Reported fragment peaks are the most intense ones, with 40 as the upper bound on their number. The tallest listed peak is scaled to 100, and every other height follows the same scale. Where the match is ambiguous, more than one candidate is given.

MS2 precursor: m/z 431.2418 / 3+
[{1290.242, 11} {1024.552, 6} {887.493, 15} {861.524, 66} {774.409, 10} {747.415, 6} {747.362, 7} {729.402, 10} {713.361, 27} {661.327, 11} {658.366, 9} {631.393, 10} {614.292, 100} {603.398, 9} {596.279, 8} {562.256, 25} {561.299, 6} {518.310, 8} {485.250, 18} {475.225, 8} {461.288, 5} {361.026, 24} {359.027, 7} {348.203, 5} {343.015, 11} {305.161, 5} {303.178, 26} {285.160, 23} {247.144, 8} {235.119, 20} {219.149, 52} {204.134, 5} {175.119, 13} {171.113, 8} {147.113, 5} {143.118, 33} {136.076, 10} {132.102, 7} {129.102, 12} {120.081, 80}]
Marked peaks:
  175.119 y1+
  303.178 y2+
  475.225 y4+
  562.256 y5+
  661.327 y6+
  774.409 y7+
  887.493 y8+
  1024.552 y9+
  171.113 b2+
  518.310 b5+
  631.393 b6+
  143.118 a2+
  603.398 a6+
  348.203 int. LPH
  461.288 int. LPHL
Ranking:
1. GLPHLIVSGDQR: 99%
Error: -0.7 ppm
Bond coverage: 9 of 11
Observed mass: 1290.704 Da

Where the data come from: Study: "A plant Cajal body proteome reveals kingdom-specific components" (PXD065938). The sample material stems from Nicotiana benthamiana. The study isolates plant Cajal bodies from Nicotiana benthamiana leaves by fluorescence-activated nuclei and particle sorting of coilin-GFP-labelled particles and profiles them by label-free proteomics against nuclear input and negative-control samples. TurboID proximity labelling with Cajal body proteins as baits, against free TurboID, complements the isolated proteome. The deposited runs are search-engine peak list partitions, each pooling spectra from all samples of one experiment. Conditions of this sample: material: leaf nuclear fractions and isolated Cajal bodies; extract: fluorescence-activated sorted nuclei and particles, crosslink reversed; method: label-free, Orbitrap Exploris 480, top20 HCD; pooled peak list. enzyme=trypsin. Where isotope peaks gave a fragment's charge, it was converted to its singly charged m/z.